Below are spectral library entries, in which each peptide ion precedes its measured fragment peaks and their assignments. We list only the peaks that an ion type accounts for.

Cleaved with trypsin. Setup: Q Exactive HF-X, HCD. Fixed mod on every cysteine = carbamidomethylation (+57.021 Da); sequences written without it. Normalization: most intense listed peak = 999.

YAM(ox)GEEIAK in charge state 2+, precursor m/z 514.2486
102.057	29	imm(E)
104.054	35	imm(M)
129.104	237	y1-H2O
130.088	90	y1-NH3
136.078	999	imm(Y)
147.115	152	y1
187.074	25	int(GE)
191.087	27	int(AM(ox)-CO)
201.126	57	y2-NH3
205.067	25	int(M(ox)G)
207.116	537	a2
218.153	107	y2
219.083	49	int(AM(ox))
235.111	204	b2
316.120	48	int(GEE)
318.150	34	b3-CH4SO
331.239	67	y3
334.111	35	int(M(ox)GE)
365.198	142	y7-CH4SO(2+)
382.149	36	b3
388.685	27	y7-NH3(2+)
397.198	65	y7(2+)
400.717	82	y8-CH4SO(2+)
432.716	64	y8(2+)
460.284	35	y4
463.155	46	int(M(ox)GEE)
482.248	82	p-CH4SO(2+)
589.330	24	y5
646.350	306	y6
729.387	191	y7-CH4SO
793.389	287	y7
800.426	113	y8-CH4SO
864.429	157	y8
Assignment confidence: almost certain

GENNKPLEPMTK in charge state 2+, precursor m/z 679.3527
129.104	598	y1-H2O
130.088	169	y1-NH3
147.115	337	y1
159.079	79	a2
187.074	124	b2
230.153	87	y2-H2O
248.163	354	y2
273.120	65	a3
301.120	97	b3
330.152	136	int(PMT)
415.162	113	b4
458.252	77	y4-H2O
476.259	817	y4
526.234	79	b5-NH3
586.317	171	y10(2+)
587.292	81	y5-H2O
605.300	76	y5
670.850	484	p-NH3(2+)
815.441	999	y7
865.412	104	b8-NH3
882.447	249	b8
943.547	92	y8
1057.588	77	y9
1110.543	82	b10
Assignment confidence: almost certain

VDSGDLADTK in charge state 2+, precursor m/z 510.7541
129.104	144	y1-H2O
130.088	87	y1-NH3
147.115	182	y1
187.110	639	a2
215.106	739	b2
230.152	57	y2-H2O
248.164	441	y2
260.091	89	int(DSG)
302.138	54	b3
345.180	51	y3-H2O
363.193	188	y3
434.230	214	y4
547.317	274	y5
662.342	139	y6
719.366	249	y7
788.389	60	y8-H2O
806.400	999	y8
903.419	231	y9-H2O
921.428	696	y9
Assignment confidence: almost certain

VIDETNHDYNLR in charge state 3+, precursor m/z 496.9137
102.057	271	imm(E)
110.073	162	imm(H)
175.122	311	y1
185.167	999	a2
213.162	182	b2
409.206	221	y6(2+)
516.752	231	y8(2+)
565.318	210	y4
572.271	142	y9-H2O(2+)
581.276	145	y9(2+)
630.277	235	y10-NH3(2+)
638.790	962	y10(2+)
680.345	263	y5
695.333	330	y11(2+)
817.404	211	y6
931.448	119	y7
Assignment confidence: almost certain

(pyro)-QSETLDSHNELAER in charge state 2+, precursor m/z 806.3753
102.057	102	imm(E)
110.073	108	imm(H)
175.121	468	y1
199.073	51	b2
213.090	82	int(ET-H2O)
225.102	76	int(SH)
231.100	80	int(ET)
304.166	195	y2
310.110	91	b3-H2O
328.118	202	b3
330.170	152	int(TLD)
375.203	379	y3
401.171	174	a4
411.157	643	b4-H2O
429.168	767	b4
434.723	145	y7(2+)
478.240	569	y8(2+)
488.290	325	y4
524.242	323	b5-H2O
535.753	367	y9(2+)
542.253	113	b5
592.298	286	y10(2+)
617.334	260	y5
642.821	400	y11(2+)
657.277	74	b6
707.344	69	y12(2+)
731.378	777	y6
744.312	62	b7
797.372	855	p-H2O(2+)
853.381	87	a8
868.438	526	y7
881.376	157	b8
955.472	753	y8
995.418	121	b9
1053.475	68	y9-NH3
1070.500	999	y9
1124.461	220	b10
1183.591	232	y10
1237.557	136	b11
1308.586	81	b12
1437.641	102	b13
Assignment confidence: almost certain